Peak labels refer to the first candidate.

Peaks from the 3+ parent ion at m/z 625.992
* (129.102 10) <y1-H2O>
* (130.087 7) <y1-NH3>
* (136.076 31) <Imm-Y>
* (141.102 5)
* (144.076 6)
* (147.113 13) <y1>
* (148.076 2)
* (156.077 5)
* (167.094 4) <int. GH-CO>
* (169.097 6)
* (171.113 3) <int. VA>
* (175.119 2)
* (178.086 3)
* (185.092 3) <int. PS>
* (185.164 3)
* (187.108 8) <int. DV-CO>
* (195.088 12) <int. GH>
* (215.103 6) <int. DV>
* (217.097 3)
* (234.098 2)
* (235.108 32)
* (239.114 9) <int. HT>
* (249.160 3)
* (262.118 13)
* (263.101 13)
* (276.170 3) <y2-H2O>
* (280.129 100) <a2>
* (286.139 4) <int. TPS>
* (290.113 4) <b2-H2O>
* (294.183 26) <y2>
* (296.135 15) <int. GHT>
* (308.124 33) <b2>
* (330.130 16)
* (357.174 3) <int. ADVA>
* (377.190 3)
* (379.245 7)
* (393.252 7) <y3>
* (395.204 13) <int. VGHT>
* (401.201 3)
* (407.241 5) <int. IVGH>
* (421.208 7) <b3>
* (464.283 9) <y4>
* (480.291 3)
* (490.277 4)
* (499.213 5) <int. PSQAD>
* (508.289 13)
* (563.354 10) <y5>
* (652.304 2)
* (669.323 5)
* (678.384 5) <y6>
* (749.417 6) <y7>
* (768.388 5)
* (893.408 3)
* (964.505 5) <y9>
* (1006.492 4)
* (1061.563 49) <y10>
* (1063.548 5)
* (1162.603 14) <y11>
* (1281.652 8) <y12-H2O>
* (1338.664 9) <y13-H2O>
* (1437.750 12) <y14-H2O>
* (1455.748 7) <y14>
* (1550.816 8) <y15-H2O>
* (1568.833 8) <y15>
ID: [Carbamidomethyl]-SYIVGHTPSQADVAVFK [likely, 75%]
Neutral mass: 1874.954 Da

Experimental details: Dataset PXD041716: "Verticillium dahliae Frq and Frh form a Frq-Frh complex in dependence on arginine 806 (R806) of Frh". The sample originates from Verticillium dahliae JR2. Conditions of this sample: strain: JR2; material: mycelium; medium: simulated xylem medium; time: 2 days; extract: GFP pull-down eluate. The proteins were cleaved with trypsin. Analysis was carried out on Q Exactive HF. Fragment m/z values are singly charged equivalents where a charge could be assigned, and as recorded otherwise.